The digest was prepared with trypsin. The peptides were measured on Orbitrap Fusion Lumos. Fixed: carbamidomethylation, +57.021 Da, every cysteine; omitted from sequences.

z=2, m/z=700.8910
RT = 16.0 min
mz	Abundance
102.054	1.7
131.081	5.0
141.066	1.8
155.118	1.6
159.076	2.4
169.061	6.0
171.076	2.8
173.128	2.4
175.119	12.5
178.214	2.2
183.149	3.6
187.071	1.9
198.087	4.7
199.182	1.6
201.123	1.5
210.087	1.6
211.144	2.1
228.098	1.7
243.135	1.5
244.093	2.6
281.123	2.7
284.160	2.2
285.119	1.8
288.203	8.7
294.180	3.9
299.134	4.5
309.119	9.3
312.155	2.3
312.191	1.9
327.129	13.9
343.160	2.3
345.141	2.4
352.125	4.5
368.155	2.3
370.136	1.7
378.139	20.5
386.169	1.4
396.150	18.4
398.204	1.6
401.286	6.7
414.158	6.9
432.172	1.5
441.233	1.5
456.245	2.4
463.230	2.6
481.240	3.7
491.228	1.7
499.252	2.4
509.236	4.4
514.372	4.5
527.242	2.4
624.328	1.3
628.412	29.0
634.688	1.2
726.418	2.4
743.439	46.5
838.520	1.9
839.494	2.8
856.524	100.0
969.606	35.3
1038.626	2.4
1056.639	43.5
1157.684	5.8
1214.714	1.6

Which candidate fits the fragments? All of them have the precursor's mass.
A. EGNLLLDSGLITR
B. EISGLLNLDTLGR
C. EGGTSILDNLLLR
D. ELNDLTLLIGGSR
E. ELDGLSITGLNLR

Result: C, EGGTSILDNLLLR.

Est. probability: 0.99
Assigned peaks: 856.524 (y7+), 743.439 (y6+), 1056.639 (y9+), 969.606 (y8+), 628.412 (y5+), 327.129 (b4-H2O+), 175.119 (y1+), 288.203 (y2+), 414.158 (b5-H2O+), 401.286 (y3+), 169.061 (b2-H2O+), 1157.684 (y10+), 514.372 (y4+), 839.494 (y7-NH3+), 244.093 (b3+), 1038.626 (y9-H2O+), 456.245 (internal-ILDN), 726.418 (y6-NH3+), 345.141 (b4+), 159.076 (a2+), 527.242 (b6-H2O+), 173.128 (internal-SI-CO), 343.160 (internal-LDN), 187.071 (b2+), 838.520 (y7-H2O+), 102.054 (a1+), 1214.714 (y11+), 201.123 (internal-SI), 432.172 (b5+)